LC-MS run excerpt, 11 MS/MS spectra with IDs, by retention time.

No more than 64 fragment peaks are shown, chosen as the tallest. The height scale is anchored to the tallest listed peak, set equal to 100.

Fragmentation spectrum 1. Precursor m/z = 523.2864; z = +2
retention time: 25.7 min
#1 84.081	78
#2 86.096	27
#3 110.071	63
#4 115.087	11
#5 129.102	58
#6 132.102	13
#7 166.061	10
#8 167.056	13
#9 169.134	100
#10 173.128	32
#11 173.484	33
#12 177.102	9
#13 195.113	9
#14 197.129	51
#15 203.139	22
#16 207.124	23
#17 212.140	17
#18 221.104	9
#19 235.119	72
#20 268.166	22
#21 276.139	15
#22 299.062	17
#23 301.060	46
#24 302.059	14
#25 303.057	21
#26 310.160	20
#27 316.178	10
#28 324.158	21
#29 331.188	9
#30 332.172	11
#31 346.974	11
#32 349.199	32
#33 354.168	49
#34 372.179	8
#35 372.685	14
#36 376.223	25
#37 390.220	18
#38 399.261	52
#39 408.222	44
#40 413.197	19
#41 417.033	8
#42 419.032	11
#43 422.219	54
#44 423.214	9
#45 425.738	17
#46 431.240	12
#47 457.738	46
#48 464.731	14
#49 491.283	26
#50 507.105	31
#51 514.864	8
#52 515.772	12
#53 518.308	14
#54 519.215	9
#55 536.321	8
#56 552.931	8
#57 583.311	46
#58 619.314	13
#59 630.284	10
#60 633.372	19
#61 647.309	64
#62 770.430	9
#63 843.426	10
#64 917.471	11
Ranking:
#1 KM[Oxidation]HPHPVAL (confidence 99%)
Calculated mass: 1044.5539 Da | Precursor mass error: +4.2 ppm | Intensity explained: 47%
Ions assigned: 84.081 -> K-NH3 immonium | 647.309 -> b5 | 110.071 -> H immonium | 422.219 -> b7²⁺ | 399.261 -> y4 | 457.738 -> b8²⁺ | 583.311 -> b5-CH4SO | 349.199 -> b3-CH4SO | 86.096 -> L/I immonium | 491.283 -> prec-CH4SO²⁺ | 268.166 -> int(PVA) | 203.139 -> y2 | 324.158 -> b5²⁺ | 633.372 -> y6 | 413.197 -> b3 | 212.140 -> b2-CH4SO | 276.139 -> b2 | 372.685 -> b6²⁺ | 619.314 -> a5 | 132.102 -> y1 | 431.240 -> int(PHPV) | 332.172 -> int(PHP) | 917.471 -> y8 | 630.284 -> b5-NH3 | 843.426 -> b7 | 770.430 -> y7 | 519.215 -> int(M[Oxidation]HPH) | 372.179 -> int(HPH) | 536.321 -> y5

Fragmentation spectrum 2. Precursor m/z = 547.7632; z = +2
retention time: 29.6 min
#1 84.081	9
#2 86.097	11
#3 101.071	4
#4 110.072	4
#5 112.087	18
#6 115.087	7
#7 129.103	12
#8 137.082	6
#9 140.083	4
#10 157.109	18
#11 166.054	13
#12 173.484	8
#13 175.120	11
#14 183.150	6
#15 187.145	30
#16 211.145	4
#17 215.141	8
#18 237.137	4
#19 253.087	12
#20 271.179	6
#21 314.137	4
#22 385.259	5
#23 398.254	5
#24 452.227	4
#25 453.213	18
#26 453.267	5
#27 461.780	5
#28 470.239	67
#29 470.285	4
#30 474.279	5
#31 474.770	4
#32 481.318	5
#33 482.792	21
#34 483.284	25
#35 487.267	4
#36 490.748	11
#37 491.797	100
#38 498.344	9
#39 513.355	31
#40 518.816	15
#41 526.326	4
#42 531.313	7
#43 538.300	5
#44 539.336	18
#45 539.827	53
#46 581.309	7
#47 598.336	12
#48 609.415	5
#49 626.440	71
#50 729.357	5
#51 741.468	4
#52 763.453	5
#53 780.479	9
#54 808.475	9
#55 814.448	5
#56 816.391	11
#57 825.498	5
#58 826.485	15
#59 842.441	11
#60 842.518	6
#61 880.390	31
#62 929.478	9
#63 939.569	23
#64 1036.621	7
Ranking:
#1 TLNDREISM[Oxidation] (confidence 90%)
Calculated mass: 1093.5074 Da | Precursor mass error: +4.1 ppm | Intensity explained: 19%
Ions assigned: 880.390 -> y7 | 187.145 -> a2 | 112.087 -> R-NH3 immonium | 166.054 -> y1 | 253.087 -> y2 | 816.391 -> y7-CH4SO | 842.441 -> b7 | 86.097 -> L/I immonium | 929.478 -> b8 | 215.141 -> b2 | 814.448 -> a7 | 729.357 -> b6
Apparently also in the isolation window: RPTDKPLRL (2+, m/z 548.34): 470.239 -> b4 | 498.344 -> y4 | 598.336 -> b5 | 626.440 -> y5 | 741.468 -> y6 | 808.475 -> b7 | 842.518 -> y7 | 939.569 -> y8

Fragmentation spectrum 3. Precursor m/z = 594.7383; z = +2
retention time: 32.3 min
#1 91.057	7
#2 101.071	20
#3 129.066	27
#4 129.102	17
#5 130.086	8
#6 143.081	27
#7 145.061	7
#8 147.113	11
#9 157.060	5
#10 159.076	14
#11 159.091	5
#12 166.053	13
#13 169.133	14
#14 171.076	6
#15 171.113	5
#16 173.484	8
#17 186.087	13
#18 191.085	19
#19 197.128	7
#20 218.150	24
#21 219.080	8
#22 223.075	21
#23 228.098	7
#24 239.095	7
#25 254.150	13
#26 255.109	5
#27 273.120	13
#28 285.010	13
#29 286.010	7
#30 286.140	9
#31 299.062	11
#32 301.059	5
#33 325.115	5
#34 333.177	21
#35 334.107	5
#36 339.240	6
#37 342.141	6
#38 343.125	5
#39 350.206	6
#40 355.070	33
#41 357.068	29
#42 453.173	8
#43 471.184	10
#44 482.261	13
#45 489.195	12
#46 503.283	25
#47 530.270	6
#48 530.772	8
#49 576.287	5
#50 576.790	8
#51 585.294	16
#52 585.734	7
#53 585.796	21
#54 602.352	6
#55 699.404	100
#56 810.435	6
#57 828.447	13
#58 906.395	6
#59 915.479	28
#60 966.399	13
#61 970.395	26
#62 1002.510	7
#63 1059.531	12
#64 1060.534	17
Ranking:
#1 SMDSKSSGWGM[Oxidation] (confidence 90%)
Calculated mass: 1187.4587 Da | Precursor mass error: +2.8 ppm | Intensity explained: 16%
Ions assigned: 970.395 -> y9 | 223.075 -> y2 | 191.085 -> a2 | 159.076 -> y2-CH4SO | 166.053 -> y1 | 966.399 -> b9 | 219.080 -> b2 | 585.734 -> prec-H2O²⁺ | 906.395 -> y9-CH4SO | 159.091 -> W immonium | 334.107 -> b3

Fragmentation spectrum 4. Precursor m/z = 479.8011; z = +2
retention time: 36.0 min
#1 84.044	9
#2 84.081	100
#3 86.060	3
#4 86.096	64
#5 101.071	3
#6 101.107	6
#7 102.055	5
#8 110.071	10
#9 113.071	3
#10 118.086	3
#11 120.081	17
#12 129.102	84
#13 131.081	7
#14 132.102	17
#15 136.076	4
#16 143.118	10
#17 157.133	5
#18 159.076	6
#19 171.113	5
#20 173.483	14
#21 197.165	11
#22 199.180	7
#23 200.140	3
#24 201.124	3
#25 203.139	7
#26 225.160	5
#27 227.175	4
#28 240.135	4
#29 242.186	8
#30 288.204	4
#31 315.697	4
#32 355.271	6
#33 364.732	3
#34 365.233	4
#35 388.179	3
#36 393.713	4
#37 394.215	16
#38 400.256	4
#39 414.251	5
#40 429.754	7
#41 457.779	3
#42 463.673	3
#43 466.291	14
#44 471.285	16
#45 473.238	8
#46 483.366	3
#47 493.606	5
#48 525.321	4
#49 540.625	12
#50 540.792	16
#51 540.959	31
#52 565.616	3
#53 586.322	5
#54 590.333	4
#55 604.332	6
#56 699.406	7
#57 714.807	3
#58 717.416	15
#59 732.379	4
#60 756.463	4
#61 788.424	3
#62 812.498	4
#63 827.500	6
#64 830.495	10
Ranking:
#1 KLLKGESAL (confidence 99%)
Calculated mass: 957.5859 Da | Precursor mass error: +1.8 ppm | Intensity explained: 45%
Ions assigned: 84.081 -> K-NH3 immonium | 86.096 -> L/I immonium | 132.102 -> y1 | 471.285 -> prec-NH3²⁺ | 717.416 -> y7 | 830.495 -> y8 | 84.044 -> E-H2O immonium | 242.186 -> b2 | 203.139 -> y2 | 699.406 -> y7-H2O | 101.107 -> a1 | 827.500 -> b8 | 604.332 -> y6 | 355.271 -> b3 | 102.055 -> E immonium | 414.251 -> b8²⁺ | 586.322 -> y6-H2O | 225.160 -> b2-NH3 | 756.463 -> b7 | 483.366 -> b4

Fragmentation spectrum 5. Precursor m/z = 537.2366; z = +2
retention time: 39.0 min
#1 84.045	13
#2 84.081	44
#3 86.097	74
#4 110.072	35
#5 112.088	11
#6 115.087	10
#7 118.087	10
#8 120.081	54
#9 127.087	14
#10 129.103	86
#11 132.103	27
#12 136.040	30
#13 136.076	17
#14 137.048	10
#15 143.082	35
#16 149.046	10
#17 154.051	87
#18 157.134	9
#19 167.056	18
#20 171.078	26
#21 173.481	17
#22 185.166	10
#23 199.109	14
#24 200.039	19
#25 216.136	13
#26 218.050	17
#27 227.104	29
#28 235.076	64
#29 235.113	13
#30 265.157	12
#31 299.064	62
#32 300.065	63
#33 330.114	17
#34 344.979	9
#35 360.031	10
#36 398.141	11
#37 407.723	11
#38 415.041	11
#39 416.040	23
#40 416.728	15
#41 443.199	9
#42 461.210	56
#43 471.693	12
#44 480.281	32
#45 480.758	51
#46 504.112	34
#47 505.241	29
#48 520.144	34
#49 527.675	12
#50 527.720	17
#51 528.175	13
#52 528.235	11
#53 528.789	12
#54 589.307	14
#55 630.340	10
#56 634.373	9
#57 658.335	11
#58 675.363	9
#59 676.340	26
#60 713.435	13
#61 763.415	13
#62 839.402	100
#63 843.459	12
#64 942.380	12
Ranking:
#1 SM[Oxidation]YSKPECL (confidence 99%)
Calculated mass: 1072.4569 Da | Precursor mass error: +1.6 ppm | Intensity explained: 36%
Ions assigned: 839.402 -> y7 | 86.097 -> L/I immonium | 235.076 -> b2 | 461.210 -> y4 | 84.081 -> K-NH3 immonium | 505.241 -> prec-CH4SO²⁺ | 132.103 -> y1 | 171.078 -> b2-CH4SO | 676.340 -> y6 | 330.114 -> int(PEC) | 136.076 -> Y immonium | 589.307 -> y5 | 84.045 -> E-H2O immonium | 235.113 -> y2 | 471.693 -> b8²⁺ | 942.380 -> b8 | 398.141 -> b3 | 528.235 -> prec-H2O²⁺ | 443.199 -> y4-H2O

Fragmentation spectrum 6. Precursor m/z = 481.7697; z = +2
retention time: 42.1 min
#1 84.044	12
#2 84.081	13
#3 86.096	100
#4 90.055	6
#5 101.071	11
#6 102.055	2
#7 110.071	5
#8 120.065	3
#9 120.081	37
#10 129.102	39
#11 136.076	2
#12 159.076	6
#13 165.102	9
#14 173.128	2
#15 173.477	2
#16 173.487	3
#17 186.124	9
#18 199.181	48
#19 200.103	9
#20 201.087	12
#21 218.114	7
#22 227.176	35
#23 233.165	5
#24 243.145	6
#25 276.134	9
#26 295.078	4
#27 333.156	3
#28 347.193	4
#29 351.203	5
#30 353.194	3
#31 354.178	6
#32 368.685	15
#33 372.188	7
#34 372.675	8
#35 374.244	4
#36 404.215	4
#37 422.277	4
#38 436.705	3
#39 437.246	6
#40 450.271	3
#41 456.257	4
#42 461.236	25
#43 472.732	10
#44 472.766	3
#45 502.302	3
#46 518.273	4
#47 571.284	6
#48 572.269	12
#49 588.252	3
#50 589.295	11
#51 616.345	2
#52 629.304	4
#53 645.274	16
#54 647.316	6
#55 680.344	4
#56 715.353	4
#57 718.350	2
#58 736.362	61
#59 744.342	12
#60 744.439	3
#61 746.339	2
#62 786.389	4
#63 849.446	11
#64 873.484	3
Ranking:
#1 ILFQGGKEA (confidence 99%)
Calculated mass: 961.5233 Da | Precursor mass error: +1.6 ppm | Intensity explained: 71%
Ions assigned: 86.096 -> L/I immonium | 736.362 -> y7 | 199.181 -> a2 | 120.081 -> F immonium | 227.176 -> b2 | 461.236 -> y5 | 368.685 -> y7²⁺ | 84.081 -> K-NH3 immonium | 572.269 -> y6-NH3 | 201.087 -> y2-H2O | 84.044 -> E-H2O immonium | 589.295 -> y6 | 849.446 -> y8 | 101.071 -> Q immonium | 276.134 -> int(FQ) | 186.124 -> int(GK) | 372.188 -> int(GGKE) | 571.284 -> y6-H2O | 243.145 -> int(GGK) | 90.055 -> y1 | 437.246 -> b8²⁺ | 404.215 -> y4 | 347.193 -> y3 | 374.244 -> b3 | 873.484 -> b8 | 744.439 -> b7 | 472.766 -> prec-H2O²⁺ | 502.302 -> b4 | 333.156 -> int(FQG) | 102.055 -> E immonium | 718.350 -> y7-H2O | 616.345 -> b6

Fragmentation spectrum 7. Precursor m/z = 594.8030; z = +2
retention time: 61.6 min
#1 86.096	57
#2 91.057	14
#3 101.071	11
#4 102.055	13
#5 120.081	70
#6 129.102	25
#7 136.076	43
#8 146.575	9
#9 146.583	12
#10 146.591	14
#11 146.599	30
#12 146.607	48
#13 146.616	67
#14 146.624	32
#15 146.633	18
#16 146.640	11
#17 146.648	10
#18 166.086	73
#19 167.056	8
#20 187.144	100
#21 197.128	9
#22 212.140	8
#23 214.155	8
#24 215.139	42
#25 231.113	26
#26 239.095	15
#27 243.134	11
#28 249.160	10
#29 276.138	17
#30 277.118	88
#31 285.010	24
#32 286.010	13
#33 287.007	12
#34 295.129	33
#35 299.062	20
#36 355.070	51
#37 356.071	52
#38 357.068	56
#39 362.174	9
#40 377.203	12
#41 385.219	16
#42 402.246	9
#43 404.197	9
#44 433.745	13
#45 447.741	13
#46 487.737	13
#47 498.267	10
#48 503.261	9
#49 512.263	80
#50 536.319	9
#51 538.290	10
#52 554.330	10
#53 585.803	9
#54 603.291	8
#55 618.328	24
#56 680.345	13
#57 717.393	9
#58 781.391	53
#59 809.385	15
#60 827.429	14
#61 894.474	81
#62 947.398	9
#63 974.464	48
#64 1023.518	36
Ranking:
#1 TLM[Oxidation]KQYIEF (confidence 99%)
Calculated mass: 1187.5896 Da | Precursor mass error: +1.5 ppm | Intensity explained: 57%
Ions assigned: 187.144 -> a2 | 277.118 -> y2-H2O | 894.474 -> b7 | 512.263 -> b8²⁺ | 166.086 -> y1 | 120.081 -> F immonium | 86.096 -> L/I immonium | 781.391 -> b6 | 974.464 -> y7 | 136.076 -> Y immonium | 215.139 -> b2 | 1023.518 -> b8 | 295.129 -> y2 | 618.328 -> b5 | 276.138 -> int(M[Oxidation]K) | 827.429 -> y6 | 447.741 -> b7²⁺ | 487.737 -> y7²⁺ | 102.055 -> E immonium | 101.071 -> Q immonium | 243.134 -> int(IE) | 554.330 -> b5-CH4SO | 197.128 -> b2-H2O | 717.393 -> b6-CH4SO | 362.174 -> b3 | 503.261 -> b8-H2O²⁺ | 404.197 -> int(M[Oxidation]KQ)

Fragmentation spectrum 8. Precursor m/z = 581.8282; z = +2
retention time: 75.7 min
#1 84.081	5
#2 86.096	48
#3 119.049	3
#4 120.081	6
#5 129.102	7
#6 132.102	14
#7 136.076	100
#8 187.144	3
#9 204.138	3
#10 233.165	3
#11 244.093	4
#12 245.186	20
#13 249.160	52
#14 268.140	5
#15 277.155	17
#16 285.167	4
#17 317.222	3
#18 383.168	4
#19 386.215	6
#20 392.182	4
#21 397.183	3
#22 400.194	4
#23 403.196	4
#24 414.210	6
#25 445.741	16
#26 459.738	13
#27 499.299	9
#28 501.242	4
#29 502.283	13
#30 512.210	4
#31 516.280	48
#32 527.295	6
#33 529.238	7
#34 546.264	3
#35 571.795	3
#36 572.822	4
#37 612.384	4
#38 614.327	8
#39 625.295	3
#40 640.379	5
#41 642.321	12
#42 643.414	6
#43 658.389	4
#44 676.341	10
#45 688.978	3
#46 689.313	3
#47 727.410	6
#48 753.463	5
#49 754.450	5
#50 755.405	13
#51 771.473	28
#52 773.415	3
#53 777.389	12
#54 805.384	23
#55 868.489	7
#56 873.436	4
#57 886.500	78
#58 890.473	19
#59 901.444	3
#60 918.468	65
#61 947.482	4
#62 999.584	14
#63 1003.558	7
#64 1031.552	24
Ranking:
#1 YLDQRELLL (confidence 99%)
Calculated mass: 1161.6394 Da | Precursor mass error: +2.1 ppm | Intensity explained: 79%
Ions assigned: 136.076 -> Y immonium | 886.500 -> y7 | 918.468 -> b7 | 249.160 -> a2 | 86.096 -> L/I immonium | 516.280 -> b8²⁺ | 771.473 -> y6 | 1031.552 -> b8 | 805.384 -> b6 | 245.186 -> y2 | 890.473 -> a7 | 277.155 -> b2 | 132.102 -> y1 | 999.584 -> y8 | 459.738 -> b7²⁺ | 777.389 -> a6 | 676.341 -> b5 | 1003.558 -> a8 | 529.238 -> int(DQRE) | 868.489 -> y7-H2O | 414.210 -> int(QRE) | 527.295 -> int(QREL) | 643.414 -> y5 | 753.463 -> y6-H2O | 754.450 -> y6-NH3 | 285.167 -> int(QR) | 403.196 -> b6²⁺ | 400.194 -> int(DQR) | 572.822 -> prec-H2O²⁺ | 392.182 -> b3 | 244.093 -> int(DQ) | 901.444 -> b7-NH3

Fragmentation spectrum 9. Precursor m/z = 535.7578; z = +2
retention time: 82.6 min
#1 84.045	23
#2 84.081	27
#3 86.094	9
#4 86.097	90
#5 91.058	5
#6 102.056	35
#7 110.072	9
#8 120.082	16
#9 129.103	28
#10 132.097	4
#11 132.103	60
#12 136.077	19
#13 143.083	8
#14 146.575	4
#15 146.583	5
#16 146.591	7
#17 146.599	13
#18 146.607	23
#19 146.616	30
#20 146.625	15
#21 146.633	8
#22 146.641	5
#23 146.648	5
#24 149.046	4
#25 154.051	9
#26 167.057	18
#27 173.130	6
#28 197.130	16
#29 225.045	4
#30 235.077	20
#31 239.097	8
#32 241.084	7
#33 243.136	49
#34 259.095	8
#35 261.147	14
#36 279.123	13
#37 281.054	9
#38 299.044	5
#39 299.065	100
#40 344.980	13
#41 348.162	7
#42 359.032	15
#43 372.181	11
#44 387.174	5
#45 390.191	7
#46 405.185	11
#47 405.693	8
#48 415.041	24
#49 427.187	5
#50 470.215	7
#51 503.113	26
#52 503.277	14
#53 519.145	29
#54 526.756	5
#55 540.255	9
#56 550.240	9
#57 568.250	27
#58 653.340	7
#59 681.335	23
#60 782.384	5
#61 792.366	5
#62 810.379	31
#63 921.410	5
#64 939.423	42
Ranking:
#1 SM[Oxidation]IGYIEEL (confidence 99%)
Calculated mass: 1069.5002 Da | Precursor mass error: +0.8 ppm | Intensity explained: 50%
Ions assigned: 86.097 -> L/I immonium | 132.103 -> y1 | 243.136 -> y2-H2O | 939.423 -> b8 | 102.056 -> E immonium | 810.379 -> b7 | 568.250 -> b5 | 84.045 -> E-H2O immonium | 681.335 -> b6 | 235.077 -> b2 | 136.077 -> Y immonium | 261.147 -> y2 | 503.277 -> y4 | 372.181 -> y3-H2O | 405.185 -> b4 | 550.240 -> b5-H2O | 540.255 -> a5 | 259.095 -> int(EE) | 241.084 -> int(EE-H2O) | 348.162 -> b3 | 390.191 -> y3 | 653.340 -> a6 | 387.174 -> b4-H2O | 792.366 -> b7-H2O | 782.384 -> a7 | 526.756 -> prec-H2O²⁺ | 921.410 -> b8-H2O

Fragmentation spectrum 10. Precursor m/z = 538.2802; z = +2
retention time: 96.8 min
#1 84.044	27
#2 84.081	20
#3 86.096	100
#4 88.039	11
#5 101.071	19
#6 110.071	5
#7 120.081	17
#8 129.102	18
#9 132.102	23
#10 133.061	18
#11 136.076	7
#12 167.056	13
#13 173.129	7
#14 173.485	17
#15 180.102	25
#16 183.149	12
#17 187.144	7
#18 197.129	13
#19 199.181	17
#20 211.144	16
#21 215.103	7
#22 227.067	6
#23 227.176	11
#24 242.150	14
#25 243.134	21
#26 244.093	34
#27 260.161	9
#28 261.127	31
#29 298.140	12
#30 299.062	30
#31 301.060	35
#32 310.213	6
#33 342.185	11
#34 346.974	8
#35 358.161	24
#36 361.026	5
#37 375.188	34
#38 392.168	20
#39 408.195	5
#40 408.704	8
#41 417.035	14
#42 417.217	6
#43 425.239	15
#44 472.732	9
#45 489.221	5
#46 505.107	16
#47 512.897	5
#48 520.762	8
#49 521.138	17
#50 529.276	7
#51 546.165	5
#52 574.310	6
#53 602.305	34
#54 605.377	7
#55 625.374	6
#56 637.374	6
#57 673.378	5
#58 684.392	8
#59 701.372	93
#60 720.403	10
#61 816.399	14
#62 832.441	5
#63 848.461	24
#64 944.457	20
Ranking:
#1 LM[Oxidation]MPLVDQL (confidence 95%)
#2 LMM[Oxidation]PLVDQL (confidence 5%)
The doubt is over which residue is modified.
Calculated mass: 1074.5453 Da | Precursor mass error: +0.5 ppm | Intensity explained: 61%
Ions assigned (best match): 86.096 -> L/I immonium | 701.372 -> b6 | 602.305 -> b5 | 375.188 -> y3 | 244.093 -> int(DQ) | 261.127 -> b2 | 84.044 -> Q-NH3 immonium | 358.161 -> y3-NH3 | 132.102 -> y1 | 243.134 -> y2-NH3 | 392.168 -> b3 | 944.457 -> b8 | 101.071 -> Q immonium | 211.144 -> int(PL) | 425.239 -> int(PLVD) | 816.399 -> b7 | 242.150 -> y2-H2O | 197.129 -> b2-CH4SO | 183.149 -> int(PL-CO) | 88.039 -> D immonium | 342.185 -> int(MPL) | 260.161 -> y2 | 684.392 -> y6 | 215.103 -> int(VD) | 529.276 -> prec-H2O²⁺ | 310.213 -> int(PLV) | 637.374 -> b6-CH4SO | 574.310 -> a5 | 673.378 -> a6 | 489.221 -> b4

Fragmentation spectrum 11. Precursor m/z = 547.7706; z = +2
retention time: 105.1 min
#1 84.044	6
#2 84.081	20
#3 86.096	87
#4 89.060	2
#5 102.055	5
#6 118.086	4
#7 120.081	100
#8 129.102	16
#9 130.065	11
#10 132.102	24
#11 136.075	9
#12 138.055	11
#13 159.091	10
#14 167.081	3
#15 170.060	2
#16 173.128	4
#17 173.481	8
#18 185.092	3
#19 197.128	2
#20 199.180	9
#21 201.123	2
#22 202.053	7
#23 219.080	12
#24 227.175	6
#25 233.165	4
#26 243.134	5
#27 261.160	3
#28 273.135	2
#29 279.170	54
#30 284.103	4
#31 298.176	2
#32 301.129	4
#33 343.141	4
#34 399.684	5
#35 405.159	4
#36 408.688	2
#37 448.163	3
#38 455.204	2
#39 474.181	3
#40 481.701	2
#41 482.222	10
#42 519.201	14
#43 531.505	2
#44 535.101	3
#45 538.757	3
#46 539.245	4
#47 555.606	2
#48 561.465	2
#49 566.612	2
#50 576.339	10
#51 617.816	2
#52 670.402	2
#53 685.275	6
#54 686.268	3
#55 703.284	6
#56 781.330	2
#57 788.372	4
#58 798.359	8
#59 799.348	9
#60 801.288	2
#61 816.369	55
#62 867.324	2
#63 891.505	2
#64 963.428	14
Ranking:
#1 AM[Oxidation]WNPSIFL (confidence 99%)
Calculated mass: 1093.5267 Da | Precursor mass error: -0.0 ppm | Intensity explained: 68%
Ions assigned: 120.081 -> F immonium | 86.096 -> L/I immonium | 816.369 -> b7 | 279.170 -> y2 | 132.102 -> y1 | 519.201 -> b4 | 219.080 -> b2 | 576.339 -> y5 | 159.091 -> W immonium | 799.348 -> b7-NH3 | 798.359 -> b7-H2O | 685.275 -> b6-H2O | 703.284 -> b6 | 301.129 -> int(WN) | 788.372 -> a7 | 405.159 -> b3 | 173.128 -> int(SI-CO) | 261.160 -> y2-H2O | 167.081 -> int(PS-H2O) | 185.092 -> int(PS) | 448.163 -> int(M[Oxidation]WN) | 455.204 -> b4-CH4SO | 201.123 -> int(SI) | 273.135 -> int(WN-CO) | 298.176 -> int(PSI)

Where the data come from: The sample material stems from Homo sapiens. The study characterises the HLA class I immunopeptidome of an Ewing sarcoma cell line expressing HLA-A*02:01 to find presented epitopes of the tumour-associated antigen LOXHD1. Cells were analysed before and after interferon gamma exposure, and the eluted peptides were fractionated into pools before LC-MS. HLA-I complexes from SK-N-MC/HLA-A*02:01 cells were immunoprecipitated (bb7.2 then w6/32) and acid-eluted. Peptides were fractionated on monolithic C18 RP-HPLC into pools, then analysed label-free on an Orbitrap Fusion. Sample conditions: run type: fraction series; strain: SK-N-MC expressing HLA-A*02:01; material: cells; health: Ewing sarcoma; treatment: interferon gamma; dose: 100 IU/mL; time: 24 h; extract: HLA class I peptides (bb7.2 immunoprecipitation); fraction: 6. The peptides went into the measurement without being digested by a protease. Precursors were fragmented using HCD; instrument: Orbitrap Fusion.